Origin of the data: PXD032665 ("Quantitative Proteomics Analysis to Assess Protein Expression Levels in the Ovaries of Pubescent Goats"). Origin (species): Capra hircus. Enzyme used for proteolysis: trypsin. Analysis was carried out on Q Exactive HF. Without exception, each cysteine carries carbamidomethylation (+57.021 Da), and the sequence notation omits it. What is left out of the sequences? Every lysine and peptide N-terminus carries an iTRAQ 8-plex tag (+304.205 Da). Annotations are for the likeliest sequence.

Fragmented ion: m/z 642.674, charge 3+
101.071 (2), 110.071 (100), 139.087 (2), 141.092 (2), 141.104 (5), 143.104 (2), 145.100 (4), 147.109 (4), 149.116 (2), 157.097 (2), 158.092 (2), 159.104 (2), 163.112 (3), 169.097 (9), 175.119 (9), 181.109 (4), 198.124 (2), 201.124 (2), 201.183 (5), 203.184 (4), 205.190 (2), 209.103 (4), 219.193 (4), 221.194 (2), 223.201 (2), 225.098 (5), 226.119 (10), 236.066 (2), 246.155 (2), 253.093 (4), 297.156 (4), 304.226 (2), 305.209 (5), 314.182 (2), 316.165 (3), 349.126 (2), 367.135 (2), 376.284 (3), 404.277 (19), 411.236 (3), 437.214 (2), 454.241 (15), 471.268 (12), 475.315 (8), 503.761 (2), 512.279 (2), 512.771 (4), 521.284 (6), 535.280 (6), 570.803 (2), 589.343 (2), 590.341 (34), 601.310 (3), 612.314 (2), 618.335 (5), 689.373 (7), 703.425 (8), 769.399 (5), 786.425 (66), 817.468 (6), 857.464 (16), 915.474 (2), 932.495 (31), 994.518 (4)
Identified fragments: 101.071 -> Q immonium, 110.071 -> H immonium, 158.092 -> y1-NH3, 169.097 -> internal AP, 175.119 -> y1, 181.109 -> internal HA-CO, 198.124 -> internal PQ-CO, 209.103 -> internal HA, 225.098 -> internal DH-CO, 226.119 -> internal PQ, 246.155 -> y2, 253.093 -> internal DH, 297.156 -> internal PQA, 316.165 -> internal PAF, 367.135 -> internal NDH, 376.284 -> a1, 404.277 -> b1, 454.241 -> y4-NH3, 471.268 -> y4, 475.315 -> b2, 535.280 -> b7++, 570.803 -> b8++, 590.341 -> b3, 601.310 -> y5-NH3, 612.314 -> internal PAFPQA, 618.335 -> y5, 689.373 -> y6, 703.425 -> b4, 769.399 -> y7-NH3, 786.425 -> y7, 817.468 -> b5, 857.464 -> y8, 915.474 -> b6-NH3, 932.495 -> b6, 994.518 -> y9
Candidates, best first:
1. VADINDHAPAFPQAR (confidence 99%)
Modifications: only the fixed ones
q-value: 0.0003
Measured neutral mass: 1925.000 Da
Residues whose order the peaks leave open: P12-Q13